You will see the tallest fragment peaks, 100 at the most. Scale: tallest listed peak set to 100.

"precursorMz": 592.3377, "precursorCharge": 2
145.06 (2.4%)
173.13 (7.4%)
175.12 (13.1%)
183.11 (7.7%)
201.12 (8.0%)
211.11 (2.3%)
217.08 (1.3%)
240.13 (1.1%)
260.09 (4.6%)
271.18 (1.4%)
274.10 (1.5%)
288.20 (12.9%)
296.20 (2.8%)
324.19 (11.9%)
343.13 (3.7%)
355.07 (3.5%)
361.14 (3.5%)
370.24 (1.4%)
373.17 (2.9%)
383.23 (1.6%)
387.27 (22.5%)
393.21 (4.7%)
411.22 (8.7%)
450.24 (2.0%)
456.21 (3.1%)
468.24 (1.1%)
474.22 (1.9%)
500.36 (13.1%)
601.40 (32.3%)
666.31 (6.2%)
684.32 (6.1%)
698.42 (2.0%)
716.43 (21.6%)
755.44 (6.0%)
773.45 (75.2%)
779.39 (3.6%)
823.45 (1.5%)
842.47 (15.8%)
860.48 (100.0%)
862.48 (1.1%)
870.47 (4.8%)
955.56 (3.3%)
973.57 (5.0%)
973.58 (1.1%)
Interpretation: [-17.0265]-QVLSGDTIVIR - 99%
Formula: C52H90N14O17
Monoisotopic mass: 1182.6608 Da
Error: +0.0 ppm
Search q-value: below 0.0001
Observed mass: 1182.661 Da
Order taken from the database: Q1-V2
Fragment assignments: 145.06 int SG, 173.13 int LS-CO, 175.12 y1, 183.11 a2, 201.12 int LS, 211.11 b2, 217.08 int DT, 260.09 int SGD, 271.18 y2-NH3, 274.10 int GDT, 288.20 y2, 296.20 a3, 324.19 b3, 361.14 int SGDT, 370.24 y3-NH3, 373.17 int LSGD, 383.23 a4, 387.27 y3, 393.21 b4-H2O, 411.22 b4, 450.24 b5-H2O, 468.24 b5, 500.36 y4, 601.40 y5, 666.31 b7-H2O, 684.32 b7, 698.42 y6-H2O, 716.43 y6, 755.44 y7-H2O, 773.45 y7, 779.39 b8-H2O, 842.47 y8-H2O, 860.48 y8, 955.56 y9-H2O, 973.57 y9

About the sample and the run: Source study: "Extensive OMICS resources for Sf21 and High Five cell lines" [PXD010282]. Organisms in this study: Spodoptera frugiperda and Trichoplusia ni. Protease for the digest: trypsin. Fragment m/z values are singly charged equivalents where a charge could be assigned, and as recorded otherwise.